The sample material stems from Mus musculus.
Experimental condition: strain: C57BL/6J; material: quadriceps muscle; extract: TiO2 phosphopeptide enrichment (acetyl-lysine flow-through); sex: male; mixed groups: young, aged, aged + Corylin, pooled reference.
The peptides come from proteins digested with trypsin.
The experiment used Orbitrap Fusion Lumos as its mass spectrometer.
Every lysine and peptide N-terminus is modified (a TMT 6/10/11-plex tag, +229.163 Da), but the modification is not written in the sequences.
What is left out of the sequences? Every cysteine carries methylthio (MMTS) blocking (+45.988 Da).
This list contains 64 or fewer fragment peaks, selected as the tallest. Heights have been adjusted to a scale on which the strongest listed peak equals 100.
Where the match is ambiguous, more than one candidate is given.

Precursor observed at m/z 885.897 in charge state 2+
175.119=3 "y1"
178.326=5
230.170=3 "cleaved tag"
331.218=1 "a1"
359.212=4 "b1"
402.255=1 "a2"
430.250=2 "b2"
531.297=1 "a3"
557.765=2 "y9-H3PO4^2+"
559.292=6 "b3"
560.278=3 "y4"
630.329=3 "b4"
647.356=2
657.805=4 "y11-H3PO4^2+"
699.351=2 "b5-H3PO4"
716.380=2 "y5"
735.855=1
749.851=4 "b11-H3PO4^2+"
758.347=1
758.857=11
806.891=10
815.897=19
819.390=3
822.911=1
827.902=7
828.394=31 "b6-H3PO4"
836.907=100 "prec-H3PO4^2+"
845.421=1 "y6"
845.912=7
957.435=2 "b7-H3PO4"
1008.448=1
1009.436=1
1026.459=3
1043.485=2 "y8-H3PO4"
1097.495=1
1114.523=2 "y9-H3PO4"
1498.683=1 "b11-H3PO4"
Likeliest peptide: EAEAS(ph)EERQQER, 99%
PTMs: phosphorylation on S5; Elemental formula: C64[13C]4H113N21[15N]O31P; Calculated monoisotopic mass: 1769.7784 Da; Share of listed intensity explained: 71%; Bonds covered: 8 of 11; Protein: Isoform 2 of Sarcalumenin (Srl, Q7TQ48-1); Position in protein: 438-449; Species: Mus musculus